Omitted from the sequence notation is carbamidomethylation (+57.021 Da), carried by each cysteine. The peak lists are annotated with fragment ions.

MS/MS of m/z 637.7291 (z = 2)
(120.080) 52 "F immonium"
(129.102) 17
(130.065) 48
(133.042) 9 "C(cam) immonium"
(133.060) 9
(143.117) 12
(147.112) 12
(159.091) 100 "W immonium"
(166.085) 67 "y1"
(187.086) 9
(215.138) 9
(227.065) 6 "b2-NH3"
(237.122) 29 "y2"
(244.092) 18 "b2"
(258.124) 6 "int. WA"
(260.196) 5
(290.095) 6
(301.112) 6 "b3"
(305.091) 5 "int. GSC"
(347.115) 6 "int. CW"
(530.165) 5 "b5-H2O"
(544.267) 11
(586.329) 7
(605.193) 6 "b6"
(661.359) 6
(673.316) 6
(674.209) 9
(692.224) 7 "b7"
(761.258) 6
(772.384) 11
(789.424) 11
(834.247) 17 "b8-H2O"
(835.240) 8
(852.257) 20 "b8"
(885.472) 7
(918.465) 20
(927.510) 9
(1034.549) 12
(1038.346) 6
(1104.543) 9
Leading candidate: DQGSCGSCWAF, probability 99%
Modifications: only the fixed ones; Monoisotopic mass: 1273.4492 Da; Precursor mass error: -4.4 ppm; Explained intensity: 58%; Cleavages seen: 7 of 10; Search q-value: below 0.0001; Protein: Cathepsin B (CTSB, P07858); Residues: 101-111; Species: Homo sapiens; Precursor neutral mass: 1273.444 Da; Peptide ends: one end was not made by the enzyme; Residues whose order the peaks leave open: D1-Q2, S4-G6

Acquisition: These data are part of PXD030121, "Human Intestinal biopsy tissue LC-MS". Species of origin: Homo sapiens. The proteins were cleaved with trypsin. Tandem mass spectra were obtained on Orbitrap Exploris 480 by means of HCD fragmentation.